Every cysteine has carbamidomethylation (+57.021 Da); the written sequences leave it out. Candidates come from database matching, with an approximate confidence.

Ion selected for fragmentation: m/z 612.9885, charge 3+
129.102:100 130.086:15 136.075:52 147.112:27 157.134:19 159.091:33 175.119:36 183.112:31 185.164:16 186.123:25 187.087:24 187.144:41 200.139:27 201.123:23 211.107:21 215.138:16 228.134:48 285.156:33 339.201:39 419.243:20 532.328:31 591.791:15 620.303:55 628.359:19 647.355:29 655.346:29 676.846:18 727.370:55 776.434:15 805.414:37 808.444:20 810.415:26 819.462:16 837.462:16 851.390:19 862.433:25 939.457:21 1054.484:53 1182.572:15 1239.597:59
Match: LNGVTIGKDEYDIMLR
Estimated probability: 0.99
PTMs: none; Precursor error: -0.8 ppm; Matched intensity: 67%; Cleavages seen: 14 of 15; Species: Nasonia vitripennis; Precursor neutral mass: 1835.944 Da; Order taken from the database: M14-L15
Peak annotations: 1239.597 y10 | 727.370 y12++ | 620.303 y10++ | 1054.484 y8 | 136.075 imm(Y) | 228.134 b2 | 187.144 internal-TI-CO | 805.414 y14++ | 175.119 y1 | 285.156 b3 | 532.328 y4 | 183.112 internal-VT-H2O | 647.355 y5 | 200.139 a2 | 810.415 y6 | 186.123 internal-GK | 862.433 y15++ | 201.123 internal-VT | 211.107 b2-NH3 | 939.457 y7 | 419.243 y3 | 676.846 y11++ | 215.138 internal-TI | 1182.572 y9 | 591.791 y9++

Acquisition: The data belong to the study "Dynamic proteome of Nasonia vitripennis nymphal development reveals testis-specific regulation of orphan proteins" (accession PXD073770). The sample derives from Nasonia vitripennis. Digest: trypsin. Measurements were performed with Q Exactive HF as the instrument.